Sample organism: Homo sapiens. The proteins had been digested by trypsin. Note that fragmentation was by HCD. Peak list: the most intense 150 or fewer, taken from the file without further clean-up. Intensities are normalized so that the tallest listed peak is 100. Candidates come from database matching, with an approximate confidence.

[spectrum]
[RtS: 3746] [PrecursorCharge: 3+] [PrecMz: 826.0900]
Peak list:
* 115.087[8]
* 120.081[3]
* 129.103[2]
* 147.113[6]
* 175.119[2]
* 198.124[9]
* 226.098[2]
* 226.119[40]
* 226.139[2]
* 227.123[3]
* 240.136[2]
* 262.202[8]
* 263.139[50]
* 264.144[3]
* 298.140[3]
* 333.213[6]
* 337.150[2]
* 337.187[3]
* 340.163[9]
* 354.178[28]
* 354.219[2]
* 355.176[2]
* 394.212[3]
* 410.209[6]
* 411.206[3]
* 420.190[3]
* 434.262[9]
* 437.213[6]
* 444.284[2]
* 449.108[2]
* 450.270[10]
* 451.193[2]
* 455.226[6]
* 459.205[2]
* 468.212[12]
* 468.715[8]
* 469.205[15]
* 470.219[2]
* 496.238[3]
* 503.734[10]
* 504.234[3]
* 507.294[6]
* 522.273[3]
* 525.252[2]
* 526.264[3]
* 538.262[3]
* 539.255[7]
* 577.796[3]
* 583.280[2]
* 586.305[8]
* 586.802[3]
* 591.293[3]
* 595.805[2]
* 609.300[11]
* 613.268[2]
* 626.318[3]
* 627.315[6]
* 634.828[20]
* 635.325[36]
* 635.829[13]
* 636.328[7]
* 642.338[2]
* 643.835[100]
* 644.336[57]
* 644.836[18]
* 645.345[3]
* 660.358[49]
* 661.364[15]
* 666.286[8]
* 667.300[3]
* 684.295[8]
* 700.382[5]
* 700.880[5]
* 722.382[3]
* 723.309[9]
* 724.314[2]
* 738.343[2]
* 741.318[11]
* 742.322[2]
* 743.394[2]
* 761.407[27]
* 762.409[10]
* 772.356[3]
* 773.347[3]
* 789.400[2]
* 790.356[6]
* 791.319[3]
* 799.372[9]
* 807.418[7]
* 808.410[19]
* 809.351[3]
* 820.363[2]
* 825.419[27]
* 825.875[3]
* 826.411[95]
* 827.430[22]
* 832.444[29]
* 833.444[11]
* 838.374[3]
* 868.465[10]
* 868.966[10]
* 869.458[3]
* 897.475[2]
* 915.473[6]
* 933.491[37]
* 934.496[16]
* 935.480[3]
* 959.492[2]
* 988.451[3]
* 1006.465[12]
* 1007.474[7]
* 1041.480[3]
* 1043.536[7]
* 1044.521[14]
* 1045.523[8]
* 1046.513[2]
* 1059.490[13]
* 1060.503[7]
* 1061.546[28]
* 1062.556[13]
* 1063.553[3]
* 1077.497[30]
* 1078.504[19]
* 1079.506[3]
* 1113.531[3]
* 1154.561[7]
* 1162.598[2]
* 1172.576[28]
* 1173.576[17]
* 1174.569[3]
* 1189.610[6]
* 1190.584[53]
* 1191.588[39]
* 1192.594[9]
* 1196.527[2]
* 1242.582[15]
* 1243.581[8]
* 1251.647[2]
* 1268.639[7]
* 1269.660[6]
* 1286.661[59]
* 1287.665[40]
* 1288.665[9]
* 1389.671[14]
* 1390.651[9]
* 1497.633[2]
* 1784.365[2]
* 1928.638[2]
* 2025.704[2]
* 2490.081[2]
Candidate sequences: {"GGGPAEGSAGPPAALPQQTATPETSVK": "very strong"}
Molecular formula: C105H170N30O39
Backbone bonds with an ion: 17 of 26
Source protein: Myosin light chain kinase 2, skeletal/cardiac muscle (MYLK2, Q9H1R3)
Species: Homo sapiens
Annotation:
* 129.103 = y1-18
* 147.113 = y1
* 198.124 = internal PQ-28
* 226.119 = internal PQ
* 227.123 = internal PQ 13C
* 240.136 = internal PAA
* 298.140 = internal PAE
* 333.213 = y3
* 337.187 = internal PPAA
* 340.163 = b5
* 354.178 = internal PQQ
* 434.262 = y4
* 450.270 = internal PPAAL
* 451.193 = b6-18
* 455.226 = internal PQQT
* 469.205 = b6
* 522.273 = y10-18^2+
* 526.264 = internal PQQTA
* 586.305 = y11-18^2+
* 586.802 = y11-18^2+ 13C
* 627.315 = internal PQQTAT
* 634.828 = y12-18^2+
* 635.325 = y12-17^2+
* 635.829 = y12-17^2+ 13C
* 636.328 = y12-17^2+ 13C2
* 643.835 = y12^2+
* 644.336 = y12^2+ 13C
* 644.836 = y12^2+ 13C2
* 660.358 = y6
* 661.364 = y6 13C
* 666.286 = b9-18
* 684.295 = b9
* 700.382 = y13^2+
* 700.880 = y13^2+ 13C
* 723.309 = b10-18
* 724.314 = b10-18 13C
* 741.318 = b10
* 742.322 = b10 13C
* 743.394 = y7-18
* 761.407 = y7
* 762.409 = y7 13C
* 820.363 = b11-18
* 832.444 = y8
* 833.444 = y8 13C
* 838.374 = b11
* 868.465 = y17^2+
* 868.966 = y17^2+ 13C
* 915.473 = y9-18
* 933.491 = y9
* 934.496 = y9 13C
* 988.451 = b13-18
* 1006.465 = b13
* 1007.474 = b13 13C
* 1043.536 = y10-18
* 1044.521 = y10-17
* 1045.523 = y10-17 13C
* 1059.490 = b14-18
* 1060.503 = b14-18 13C
* 1061.546 = y10
* 1062.556 = y10 13C
* 1063.553 = y10 13C2
* 1077.497 = b14
* 1078.504 = b14 13C
* 1079.506 = b14 13C2
* 1172.576 = b15-18
* 1173.576 = b15-18 13C
* 1174.569 = b15-18 13C2
* 1189.610 = y11
* 1190.584 = b15
* 1191.588 = b15 13C
* 1192.594 = b15 13C2
* 1286.661 = y12
* 1287.665 = y12 13C
* 1288.665 = y12 13C2